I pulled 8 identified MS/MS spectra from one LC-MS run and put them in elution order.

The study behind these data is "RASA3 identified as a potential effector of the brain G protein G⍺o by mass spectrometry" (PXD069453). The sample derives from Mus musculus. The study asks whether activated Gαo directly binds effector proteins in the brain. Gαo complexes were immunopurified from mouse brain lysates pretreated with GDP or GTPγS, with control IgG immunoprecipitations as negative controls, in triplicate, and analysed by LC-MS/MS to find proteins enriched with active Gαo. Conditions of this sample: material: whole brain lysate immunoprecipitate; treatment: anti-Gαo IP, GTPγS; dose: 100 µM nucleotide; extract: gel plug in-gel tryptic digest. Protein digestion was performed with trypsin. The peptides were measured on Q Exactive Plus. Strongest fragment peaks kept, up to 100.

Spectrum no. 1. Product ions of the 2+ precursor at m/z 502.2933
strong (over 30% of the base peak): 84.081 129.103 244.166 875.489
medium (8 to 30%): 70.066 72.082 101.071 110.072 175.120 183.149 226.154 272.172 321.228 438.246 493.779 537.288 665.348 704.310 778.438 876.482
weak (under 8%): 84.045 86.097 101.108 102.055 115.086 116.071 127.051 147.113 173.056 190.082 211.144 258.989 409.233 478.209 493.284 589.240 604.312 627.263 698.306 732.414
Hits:
#1 KPLQQHPR (99%)
Elemental formula: C44H74N16O11; Error: -0.2 ppm; Matched intensity: 71%
Fragment annotation: immonium P at 70.066; immonium Q-NH3 at 84.045; immonium K-NH3 at 84.081; immonium L/I at 86.097; immonium Q at 101.071; a1 at 101.108; immonium H at 110.072; y1 at 175.120; internal PL-CO at 183.149; internal PL at 211.144; b2 at 226.154; y2 at 272.172; b3-H2O at 321.228; y3 at 409.233; y7²⁺ at 438.246; precursor-H2O²⁺ at 493.284; precursor-NH3²⁺ at 493.779; y4 at 537.288; y5 at 665.348; b6 at 732.414; y6 at 778.438; y7 at 875.489

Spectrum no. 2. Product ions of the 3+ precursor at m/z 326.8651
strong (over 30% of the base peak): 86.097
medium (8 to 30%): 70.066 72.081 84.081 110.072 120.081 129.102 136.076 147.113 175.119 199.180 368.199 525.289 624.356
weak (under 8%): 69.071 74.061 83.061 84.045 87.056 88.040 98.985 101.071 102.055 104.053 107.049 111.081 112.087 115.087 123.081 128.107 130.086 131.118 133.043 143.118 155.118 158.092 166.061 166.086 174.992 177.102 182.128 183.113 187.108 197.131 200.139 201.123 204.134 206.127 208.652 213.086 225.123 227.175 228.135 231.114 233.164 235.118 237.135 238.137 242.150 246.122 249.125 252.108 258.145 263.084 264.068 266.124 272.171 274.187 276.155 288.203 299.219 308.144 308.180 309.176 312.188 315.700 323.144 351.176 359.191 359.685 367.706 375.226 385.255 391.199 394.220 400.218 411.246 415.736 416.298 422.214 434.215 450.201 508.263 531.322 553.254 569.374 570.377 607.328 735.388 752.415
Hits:
#1 LLQVNHVR (99%)
Elemental formula: C43H75N15O11; Error: -3.6 ppm; Matched intensity: 51%
Fragment annotation: immonium V at 72.081; immonium Q-NH3 at 84.045; immonium L/I at 86.097; immonium N at 87.056; immonium Q at 101.071; immonium H at 110.072; immonium R-NH3 at 112.087; y1-NH3 at 158.092; y1 at 175.119; a2 at 199.180; internal QV-CO at 200.139; y3²⁺ at 206.127; b2 at 227.175; internal QV at 228.135; internal HV at 237.135; internal LQ at 242.150; internal NH at 252.108; y2 at 274.187; internal VNH at 351.176; y6-NH3²⁺ at 368.199; y3-NH3 at 394.220; y3 at 411.246; y4-NH3 at 508.263; y4 at 525.289; y5-NH3 at 607.328; y5 at 624.356; y6-NH3 at 735.388; y6 at 752.415

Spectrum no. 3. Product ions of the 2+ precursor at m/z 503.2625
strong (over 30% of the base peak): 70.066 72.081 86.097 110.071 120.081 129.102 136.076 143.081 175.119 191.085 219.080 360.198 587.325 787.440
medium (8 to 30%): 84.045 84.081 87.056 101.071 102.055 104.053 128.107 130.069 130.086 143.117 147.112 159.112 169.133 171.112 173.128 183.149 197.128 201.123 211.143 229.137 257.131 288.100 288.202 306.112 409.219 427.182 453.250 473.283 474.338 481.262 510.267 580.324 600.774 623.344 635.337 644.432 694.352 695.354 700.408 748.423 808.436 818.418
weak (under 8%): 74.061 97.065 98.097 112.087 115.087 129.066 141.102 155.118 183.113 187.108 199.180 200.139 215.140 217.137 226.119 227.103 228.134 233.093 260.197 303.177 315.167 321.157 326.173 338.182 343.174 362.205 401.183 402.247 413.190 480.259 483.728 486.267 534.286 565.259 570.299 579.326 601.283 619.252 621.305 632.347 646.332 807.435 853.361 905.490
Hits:
#1 SMSLNIGGAR (99%)
Elemental formula: C40H72N14O14S; Error: +3.1 ppm; Matched intensity: 33%
Fragment annotation: immonium L/I at 86.097; immonium N at 87.056; immonium M at 104.053; immonium R-NH3 at 112.087; y1 at 175.119; a2 at 191.085; b2 at 219.080; internal IGG at 228.134; b3-H2O at 288.100; y3 at 303.177; b3 at 306.112; internal SLN at 315.167; y4-NH3 at 343.174; y4 at 360.198; b4-H2O at 401.183; y5 at 473.283; y6-NH3 at 570.299; y6 at 587.325; y7 at 700.408; y8 at 787.440
Apparently also in the isolation window: VPLDVAYAR/2 at m/z 502.28, with b2 at 197.128; y3 at 409.219; y4 at 480.259; y5 at 579.326; y6 at 694.352; y7 at 807.435

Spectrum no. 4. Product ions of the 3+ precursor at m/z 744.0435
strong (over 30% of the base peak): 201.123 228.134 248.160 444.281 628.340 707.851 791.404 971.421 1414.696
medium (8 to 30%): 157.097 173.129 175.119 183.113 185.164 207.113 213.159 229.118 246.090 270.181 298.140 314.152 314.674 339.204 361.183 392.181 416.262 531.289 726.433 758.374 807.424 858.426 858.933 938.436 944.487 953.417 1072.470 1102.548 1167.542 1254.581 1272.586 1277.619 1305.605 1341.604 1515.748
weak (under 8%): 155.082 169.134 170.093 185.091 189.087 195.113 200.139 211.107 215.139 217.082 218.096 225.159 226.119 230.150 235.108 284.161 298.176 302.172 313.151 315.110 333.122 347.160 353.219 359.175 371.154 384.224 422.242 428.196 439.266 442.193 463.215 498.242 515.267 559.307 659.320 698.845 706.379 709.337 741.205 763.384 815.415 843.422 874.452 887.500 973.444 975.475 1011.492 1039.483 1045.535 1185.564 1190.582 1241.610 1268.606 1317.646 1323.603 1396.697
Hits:
#1 GVLNMSLTPSQGTHTFDPVTK (99%)
Elemental formula: C97H156N26O32S; Error: -0.6 ppm; Matched intensity: 36%
Fragment annotation: b2 at 157.097; y2-H2O at 230.150; y2 at 248.160; b3 at 270.181; internal SLT-H2O at 284.161; internal PVT at 298.176; internal SLT at 302.172; internal PSQ at 313.151; internal NMS-H2O at 315.110; internal NMS at 333.122; internal LNM at 359.175; b4 at 384.224; y4 at 444.281; b5-NH3 at 498.242; b5 at 515.267; y5 at 559.307; y12²⁺ at 659.320; y13-H2O²⁺ at 698.845; y6 at 706.379; y13²⁺ at 707.851; y14²⁺ at 758.374; y7 at 807.424; y16²⁺ at 858.426; y16²⁺ iso1 at 858.933; y8 at 944.487; y9 at 1045.535; y10 at 1102.548; y12 at 1317.646; y13-H2O at 1396.697; y13 at 1414.696; y14 at 1515.748

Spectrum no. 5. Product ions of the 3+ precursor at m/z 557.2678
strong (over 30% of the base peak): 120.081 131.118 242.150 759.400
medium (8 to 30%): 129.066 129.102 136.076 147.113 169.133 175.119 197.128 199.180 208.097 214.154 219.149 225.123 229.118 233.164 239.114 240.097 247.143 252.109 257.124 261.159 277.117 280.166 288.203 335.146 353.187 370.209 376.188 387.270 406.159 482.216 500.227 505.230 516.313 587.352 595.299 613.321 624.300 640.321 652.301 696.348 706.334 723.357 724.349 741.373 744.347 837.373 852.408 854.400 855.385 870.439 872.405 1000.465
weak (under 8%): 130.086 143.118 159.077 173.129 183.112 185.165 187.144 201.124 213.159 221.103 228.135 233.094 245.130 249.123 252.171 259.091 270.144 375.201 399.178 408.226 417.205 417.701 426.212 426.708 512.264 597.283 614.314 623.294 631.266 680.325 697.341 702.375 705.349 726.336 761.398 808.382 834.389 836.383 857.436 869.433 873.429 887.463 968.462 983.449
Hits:
#1 VFEEFMQGDAEVLR (99%)
Elemental formula: C74H112N18O24S; Error: -0.1 ppm; Matched intensity: 28%
Fragment annotation: immonium F at 120.081; y1 at 175.119; a2 at 219.149; b2 at 247.143; y2 at 288.203; b3 at 376.188; y3 at 387.270; internal FEE at 406.159; b4 at 505.230; y4 at 516.313; y5 at 587.352; a5 at 624.300; b5 at 652.301; y6 at 702.375; y7 at 759.400; y8-NH3 at 870.439; y8 at 887.463

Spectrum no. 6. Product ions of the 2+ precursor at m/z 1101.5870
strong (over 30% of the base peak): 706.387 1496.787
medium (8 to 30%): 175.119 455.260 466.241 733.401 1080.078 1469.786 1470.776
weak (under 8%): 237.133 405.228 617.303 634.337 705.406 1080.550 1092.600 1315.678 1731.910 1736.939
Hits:
#1 [-17.0265]-QTPRPAVPGPVGQLDFSPVTR (90%)
Elemental formula: C99H156N28O29; Error: +0.1 ppm; Matched intensity: 83%
Fragment annotation: y1 at 175.119; y4-NH3 at 455.260; b4 at 466.241; b6-NH3 at 617.303; b6 at 634.337; a7 at 705.406; y6 at 706.387; b7 at 733.401; precursor-H2O²⁺ at 1092.600; y14 at 1469.786; b15 at 1496.787; y17 at 1736.939

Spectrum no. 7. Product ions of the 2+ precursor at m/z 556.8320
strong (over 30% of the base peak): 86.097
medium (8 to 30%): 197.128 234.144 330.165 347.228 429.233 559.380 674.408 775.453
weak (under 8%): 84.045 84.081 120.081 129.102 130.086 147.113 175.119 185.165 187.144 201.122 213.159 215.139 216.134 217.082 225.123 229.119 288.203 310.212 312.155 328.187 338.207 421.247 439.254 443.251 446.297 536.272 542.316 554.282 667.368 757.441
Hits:
#1 [-17.0265]-QLITDLVISK (99%)
Elemental formula: C51H89N11O16; Error: +0.5 ppm; Matched intensity: 97%
Fragment annotation: a1 at 84.045; immonium K-NH3 at 84.081; immonium L/I at 86.097; y1-H2O at 129.102; y1-NH3 at 130.086; y1 at 147.113; internal LV-CO at 185.165; internal IT-CO at 187.144; a2 at 197.128; internal IS at 201.122; internal LV at 213.159; internal IT at 215.139; y2-H2O at 216.134; internal TD at 217.082; b2 at 225.123; internal DL at 229.119; y2 at 234.144; a3 at 310.212; internal ITD-H2O at 312.155; internal DLV at 328.187; internal ITD at 330.165; b3 at 338.207; y3 at 347.228; b4-H2O at 421.247; internal TDLV at 429.233; b4 at 439.254; internal LITD at 443.251; y4 at 446.297; b5-H2O at 536.272; b5 at 554.282; y5 at 559.380; b6 at 667.368; y6 at 674.408; y7-H2O at 757.441; y7 at 775.453

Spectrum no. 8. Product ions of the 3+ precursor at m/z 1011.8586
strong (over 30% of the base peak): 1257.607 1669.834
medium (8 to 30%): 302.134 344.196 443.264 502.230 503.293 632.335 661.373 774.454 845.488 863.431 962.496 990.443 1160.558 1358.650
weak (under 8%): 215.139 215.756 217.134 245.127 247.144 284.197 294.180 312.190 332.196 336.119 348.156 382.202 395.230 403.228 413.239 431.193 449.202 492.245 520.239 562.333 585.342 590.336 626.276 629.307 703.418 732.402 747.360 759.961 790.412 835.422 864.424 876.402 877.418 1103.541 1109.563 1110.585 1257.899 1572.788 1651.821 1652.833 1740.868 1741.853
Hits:
#1 TAEFAPFVVFIAAPTITPGLNEDESLQR (99%)
Elemental formula: C139H213N33O43; Error: +1.5 ppm; Matched intensity: 83%
Fragment annotation: internal TI at 215.139; internal PF-CO at 217.134; internal PF at 245.127; internal FV at 247.144; internal PTI-H2O at 294.180; b3 at 302.134; internal PTI at 312.190; internal FIA at 332.196; internal PFV at 344.196; internal AEF at 348.156; internal PTIT at 413.239; b4-H2O at 431.193; internal PFVV at 443.264; b4 at 449.202; a5 at 492.245; b5-H2O at 502.230; y4 at 503.293; b5 at 520.239; internal PFVVF at 590.336; internal PGLNED at 626.276; y11²⁺ at 629.307; y5 at 632.335; internal PFVVFI at 703.418; y6 at 747.360; y15²⁺ at 835.422; b8 at 863.431; y7 at 876.402; b9 at 962.496; y8 at 990.443; y9 at 1103.541; b10 at 1109.563; y10 at 1160.558; y11 at 1257.607; y12 at 1358.650; y14 at 1572.788; y15-H2O at 1651.821; y15-H2O iso1 at 1652.833; y15 at 1669.834; y16 at 1740.868